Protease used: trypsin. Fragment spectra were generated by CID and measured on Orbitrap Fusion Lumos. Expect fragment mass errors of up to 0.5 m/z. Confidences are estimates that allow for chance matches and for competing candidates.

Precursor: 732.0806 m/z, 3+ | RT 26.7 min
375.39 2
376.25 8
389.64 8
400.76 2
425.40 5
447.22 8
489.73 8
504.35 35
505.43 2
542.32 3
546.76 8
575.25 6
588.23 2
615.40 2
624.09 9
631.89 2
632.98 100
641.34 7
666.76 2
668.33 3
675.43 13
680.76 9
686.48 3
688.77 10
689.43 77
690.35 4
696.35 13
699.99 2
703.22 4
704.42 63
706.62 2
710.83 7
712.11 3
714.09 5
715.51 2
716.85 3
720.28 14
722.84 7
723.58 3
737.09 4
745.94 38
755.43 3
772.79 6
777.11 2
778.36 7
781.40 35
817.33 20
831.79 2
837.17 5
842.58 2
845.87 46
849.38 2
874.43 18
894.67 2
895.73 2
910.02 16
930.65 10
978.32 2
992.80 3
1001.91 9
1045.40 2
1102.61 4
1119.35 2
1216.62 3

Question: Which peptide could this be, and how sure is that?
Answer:
* [TMT6plex]-IAQVHAENGDLIAEGAK[TMT6plex] (0.99)

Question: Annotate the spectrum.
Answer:
- 376.25: y1
- 389.64: b5(2+)
- 425.40: b6(2+)
- 447.22: y2
- 489.73: b7(2+)
- 504.35: y3
- 505.43: y3 isotope
- 542.32: b3
- 546.76: b8(2+)
- 575.25: b9(2+)
- 632.98: b10(2+)
- 641.34: b4
- 680.76: b11-NH3(2+) or b11-H2O(2+)
- 689.43: b11(2+)
- 704.42: y5
- 745.94: b12(2+)
- 778.36: b5
- 781.40: b13(2+)
- 817.33: y6
- 845.87: b14(2+)
- 849.38: b6
- 874.43: b15(2+)
- 910.02: b16(2+)
- 930.65: y7
- 978.32: b7
- 1102.61: y9
- 1216.62: y10

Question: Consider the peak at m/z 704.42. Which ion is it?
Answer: At m/z 704.42 the ion is y5, which denotes the last 5 residues (AEGAK), charge 1+.

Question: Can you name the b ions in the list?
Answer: b3, b4, b5, b6, b7, b8, b9, b10, b11, b12, b13, b14, b15 and b16.

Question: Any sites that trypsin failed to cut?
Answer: None present.